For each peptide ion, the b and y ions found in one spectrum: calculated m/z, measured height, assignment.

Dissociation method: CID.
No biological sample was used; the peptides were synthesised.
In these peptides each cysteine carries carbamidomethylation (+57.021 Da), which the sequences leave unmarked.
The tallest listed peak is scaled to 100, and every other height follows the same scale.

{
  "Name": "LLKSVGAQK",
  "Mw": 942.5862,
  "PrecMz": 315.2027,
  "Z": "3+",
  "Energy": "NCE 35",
  "productMz": [147.113, 173.608, 202.119, 227.175, 251.653, 271.189, 275.171, 295.169, 299.700, 346.208, 355.270, 359.216, 399.248, 403.230, 415.758, 442.302, 541.371, 589.330],
  "relInt": [3, 2, 19, 5, 1, 10, 5, 2, 3, 5, 1, 34, 2, 50, 100, 2, 10, 3],
  "assignment": ["y1", "y3^2", "y4^2", "b2", "y5^2", "b5^2", "y2", "y6^2", "b6^2", "y3", "b3", "y7^2", "b8^2", "y4", "y8^2", "b4", "b5", "y6"]
}

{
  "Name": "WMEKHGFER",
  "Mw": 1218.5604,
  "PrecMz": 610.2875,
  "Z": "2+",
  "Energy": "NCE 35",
  "productMz": [175.119, 304.162, 318.127, 323.159, 385.176, 387.206, 447.170, 451.230, 458.710, 508.251, 517.248, 523.232, 575.265, 645.310, 712.324, 769.345, 773.405, 902.448, 916.413, 1033.488, 1045.456],
  "relInt": [3, 2, 10, 9, 2, 3, 19, 14, 2, 45, 22, 4, 13, 100, 3, 2, 25, 33, 2, 5, 13],
  "assignment": ["y1", "y2", "b2", "y5^2", "b6^2", "y6^2", "b3", "y3", "b7^2", "y4", "y8^2", "b8^2", "b4", "y5", "b5", "b6", "y6", "y7", "b7", "y8", "b8"]
}

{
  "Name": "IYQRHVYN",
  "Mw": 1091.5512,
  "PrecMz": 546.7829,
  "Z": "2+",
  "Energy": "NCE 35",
  "productMz": [277.155, 296.124, 349.690, 395.193, 399.224, 405.213, 408.709, 480.756, 490.241, 532.251, 561.314, 688.353, 698.373, 797.442, 816.411, 960.505, 979.474],
  "relInt": [5, 24, 3, 4, 46, 2, 6, 100, 25, 4, 5, 7, 16, 46, 17, 2, 1],
  "assignment": ["b2", "y2", "b5^2", "y3", "b6^2", "b3", "y6^2", "b7^2", "y7^2", "y4", "b4", "y5", "b5", "b6", "y6", "b7", "y7"]
}

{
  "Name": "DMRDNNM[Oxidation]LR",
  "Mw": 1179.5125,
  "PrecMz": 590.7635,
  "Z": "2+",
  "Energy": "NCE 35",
  "productMz": [403.176, 467.730, 518.203, 533.250, 549.281, 663.324, 778.351, 1006.408],
  "relInt": [1, 3, 5, 100, 4, 5, 3, 3],
  "assignment": ["b3", "y7^2", "b4", "y8^2", "y4", "y5", "y6", "b8"]
}

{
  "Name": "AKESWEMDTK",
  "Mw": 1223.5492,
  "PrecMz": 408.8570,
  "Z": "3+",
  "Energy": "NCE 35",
  "productMz": [147.113, 200.139, 247.618, 248.160, 301.650, 312.139, 329.182, 363.187, 366.172, 416.214, 431.692, 448.695, 489.205, 494.228, 513.216, 539.729, 577.263, 602.293, 623.271, 731.336],
  "relInt": [4, 13, 14, 42, 59, 10, 7, 25, 58, 6, 8, 2, 46, 100, 11, 7, 10, 25, 41, 14],
  "assignment": ["y1", "b2", "y4^2", "y2", "b5^2", "y5^2", "b3", "y3", "b6^2", "b4", "b7^2", "y7^2", "b8^2", "y4", "y8^2", "b9^2", "y9^2", "b5", "y5", "b6"]
}

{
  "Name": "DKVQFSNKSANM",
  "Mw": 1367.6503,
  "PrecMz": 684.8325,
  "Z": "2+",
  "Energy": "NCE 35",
  "productMz": [244.129, 264.101, 335.138, 343.198, 422.170, 471.256, 513.737, 550.265, 553.285, 563.271, 610.307, 618.325, 627.319, 664.308, 705.357, 751.340, 819.400, 898.409, 947.495, 1026.467, 1034.526, 1105.564, 1125.536],
  "relInt": [15, 22, 2, 29, 6, 16, 5, 14, 13, 1, 100, 40, 66, 23, 6, 55, 10, 92, 36, 57, 10, 59, 51],
  "assignment": ["b2", "y2", "y3", "b3", "y4", "b4", "y9^2", "y5", "b10^2", "y10^2", "b11^2", "b5", "y11^2", "y6", "b6", "y7", "b7", "y8", "b8", "y9", "b9", "b10", "y10"]
}

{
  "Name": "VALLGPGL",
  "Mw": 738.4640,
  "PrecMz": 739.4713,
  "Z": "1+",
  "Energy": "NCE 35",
  "productMz": [284.197, 286.176, 343.198, 397.281, 454.302, 456.282, 551.355, 569.366, 608.377, 640.403],
  "relInt": [10, 68, 100, 10, 78, 86, 12, 67, 44, 3],
  "assignment": ["b3", "y3", "y4", "b4", "b5", "y5", "b6", "y6", "b7", "y7"]
}

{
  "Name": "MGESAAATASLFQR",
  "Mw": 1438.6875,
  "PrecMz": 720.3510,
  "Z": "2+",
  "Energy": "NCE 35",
  "productMz": [303.178, 318.112, 405.144, 450.246, 476.181, 547.218, 563.330, 618.255, 626.320, 650.362, 654.831, 790.340, 822.447, 877.372, 893.484, 964.521, 990.456, 1035.558, 1122.590, 1137.525, 1265.583],
  "relInt": [9, 8, 5, 44, 13, 20, 28, 27, 6, 78, 3, 21, 100, 9, 85, 76, 8, 16, 13, 7, 11],
  "assignment": ["y2", "b3", "b4", "y3", "b5", "b6", "y4", "b7", "y12^2", "y5", "y13^2", "b9", "y7", "b10", "y8", "y9", "b11", "y10", "y11", "b12", "b13"]
}

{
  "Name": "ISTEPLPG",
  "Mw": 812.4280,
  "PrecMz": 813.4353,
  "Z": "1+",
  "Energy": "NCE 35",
  "productMz": [383.229, 431.214, 512.271, 528.266, 613.319, 641.350, 738.403],
  "relInt": [29, 5, 3, 8, 16, 100, 3],
  "assignment": ["y4", "b4", "y5", "b5", "y6", "b6", "b7"]
}

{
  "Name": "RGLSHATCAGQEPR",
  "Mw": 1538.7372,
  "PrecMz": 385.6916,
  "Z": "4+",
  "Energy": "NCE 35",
  "productMz": [136.589, 175.119, 201.111, 265.140, 272.172, 276.156, 293.651, 295.145, 311.675, 318.824, 329.169, 337.831, 362.198, 401.214, 409.185, 414.246, 423.532, 442.214, 455.882, 477.732, 495.227, 506.243, 529.273, 551.305, 570.272, 586.294, 634.794],
  "relInt": [1, 11, 2, 14, 42, 5, 8, 15, 1, 69, 3, 99, 2, 65, 3, 3, 49, 100, 3, 58, 1, 87, 42, 3, 31, 13, 4],
  "assignment": ["y2^2", "y1", "y3^2", "y4^2", "y2", "b5^2", "y5^2", "b8^3", "b6^2", "b9^3", "y6^2", "b10^3", "b7^2", "y3", "y7^2", "b4", "b12^3", "b8^2", "b13^3", "b9^2", "y9^2", "b10^2", "y4", "b5", "b11^2", "y5", "b12^2"]
}

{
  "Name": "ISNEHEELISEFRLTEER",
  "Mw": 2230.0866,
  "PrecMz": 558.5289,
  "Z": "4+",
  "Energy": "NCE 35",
  "productMz": [201.123, 304.162, 427.226, 475.756, 476.722, 533.264, 540.278, 583.794, 596.636, 639.650, 640.336, 641.302, 677.664, 696.878, 706.675, 710.310, 761.399, 825.920, 839.353, 952.437],
  "relInt": [1, 2, 2, 10, 3, 3, 7, 21, 2, 2, 9, 3, 46, 3, 100, 8, 2, 1, 2, 4],
  "assignment": ["b2", "y2", "y10^3", "y7^2", "b8^2", "b9^2", "y8^2", "y9^2", "y14^3", "y15^3", "y10^2", "b11^2", "y16^3", "y11^2", "y17^3", "b6", "y12^2", "y13^2", "b7", "b8"]
}

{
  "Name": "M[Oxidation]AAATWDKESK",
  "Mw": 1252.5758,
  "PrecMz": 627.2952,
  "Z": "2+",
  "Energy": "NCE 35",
  "productMz": [219.080, 234.145, 290.117, 361.154, 363.187, 462.202, 482.740, 491.282, 518.259, 554.242, 606.309, 648.281, 763.308, 792.389, 891.403, 893.436, 964.473, 1020.445, 1035.510, 1106.548, 1107.478],
  "relInt": [40, 50, 35, 15, 15, 15, 15, 75, 55, 40, 50, 10, 40, 65, 10, 95, 100, 85, 60, 35, 40],
  "assignment": ["b2", "y2", "b3", "b4", "y3", "b5", "y8^2", "y4", "y9^2", "b10^2", "y5", "b6", "b7", "y6", "b8", "y7", "y8", "b9", "y9", "y10", "b10"]
}

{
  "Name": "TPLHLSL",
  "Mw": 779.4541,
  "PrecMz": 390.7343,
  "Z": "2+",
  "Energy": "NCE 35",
  "productMz": [132.102, 199.108, 219.134, 281.671, 312.192, 325.187, 332.218, 340.211, 449.251, 469.277, 562.335, 582.361, 649.367, 679.414],
  "relInt": [23, 11, 36, 3, 25, 64, 9, 100, 17, 6, 39, 34, 58, 22],
  "assignment": ["y1", "b2", "y2", "b5^2", "b3", "b6^2", "y3", "y6^2", "b4", "y4", "b5", "y5", "b6", "y6"]
}

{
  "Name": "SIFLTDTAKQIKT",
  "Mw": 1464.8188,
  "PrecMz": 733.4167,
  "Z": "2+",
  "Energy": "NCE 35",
  "productMz": [248.160, 348.192, 361.245, 452.759, 461.276, 489.303, 503.282, 553.298, 559.824, 562.324, 617.398, 633.359, 673.888, 677.350, 688.435, 689.901, 778.398, 789.483, 849.435, 904.510, 977.530, 1005.557, 1105.589, 1118.642, 1218.673, 1265.710],
  "relInt": [9, 20, 3, 1, 6, 6, 4, 4, 13, 4, 11, 63, 18, 6, 8, 4, 5, 23, 8, 25, 7, 45, 28, 15, 100, 7],
  "assignment": ["y2", "b3", "y3", "y8^2", "b4", "y4", "y9^2", "b10^2", "y10^2", "b5", "y5", "y11^2", "b12^2", "b6", "y6", "y12^2", "b7", "y7", "b8", "y8", "b9", "y9", "b10", "y10", "b11", "y11"]
}